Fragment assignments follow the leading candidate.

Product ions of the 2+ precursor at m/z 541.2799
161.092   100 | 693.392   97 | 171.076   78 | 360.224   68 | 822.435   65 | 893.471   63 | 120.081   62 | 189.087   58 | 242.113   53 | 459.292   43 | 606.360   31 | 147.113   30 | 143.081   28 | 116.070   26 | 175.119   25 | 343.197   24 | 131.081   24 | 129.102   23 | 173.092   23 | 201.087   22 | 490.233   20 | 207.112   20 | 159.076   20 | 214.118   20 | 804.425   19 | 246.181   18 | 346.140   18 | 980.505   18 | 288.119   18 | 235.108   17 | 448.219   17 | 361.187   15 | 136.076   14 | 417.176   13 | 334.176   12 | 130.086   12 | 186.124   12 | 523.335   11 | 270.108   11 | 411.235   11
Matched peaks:
| m/z | ion |
|---|---|
| 120.081 | imm F |
| 129.102 | y1-H2O+ |
| 130.086 | y1-NH3+ |
| 131.081 | internal SA-CO |
| 147.113 | y1+ |
| 159.076 | internal SA |
| 161.092 | a2+ |
| 171.076 | b2-H2O+ |
| 173.092 | internal AE-CO |
| 186.124 | internal VN-CO |
| 189.087 | b2+ |
| 201.087 | internal AE |
| 207.112 | internal SF-CO |
| 214.118 | internal VN |
| 235.108 | internal SF |
| 242.113 | b3-H2O+ |
| 246.181 | y2+ |
| 270.108 | internal SAE-H2O |
| 288.119 | internal SAE |
| 334.176 | internal SFV |
| 343.197 | y3-NH3+ |
| 360.224 | y3+ |
| 361.187 | internal FVN |
| 448.219 | internal SFVN |
| 459.292 | y4+ |
| 606.360 | y5+ |
| 693.392 | y6+ |
| 804.425 | y7-H2O+ |
| 822.435 | y7+ |
| 893.471 | y8+ |
| 980.505 | y9+ |
Top candidate: TSAESFVNVK
Probability correct: 99%
Close rivals: nothing close
PTMs: none | Monoisotopic mass: 1080.5451 Da | Error: +0.1 ppm | Protein: Ras-related protein Rab-35 (RAB35, Q15286) | Taxon: Homo sapiens

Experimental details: Sampled organism(s): Homo sapiens. Conditions of this sample: clinical group: histologically normal; time: adult; material: B cells; extract: basic reversed-phase peptide fractionation; method: basic reversed-phase fractionation, LTQ Orbitrap Elite; fraction: 02. Ions fragmented via HCD.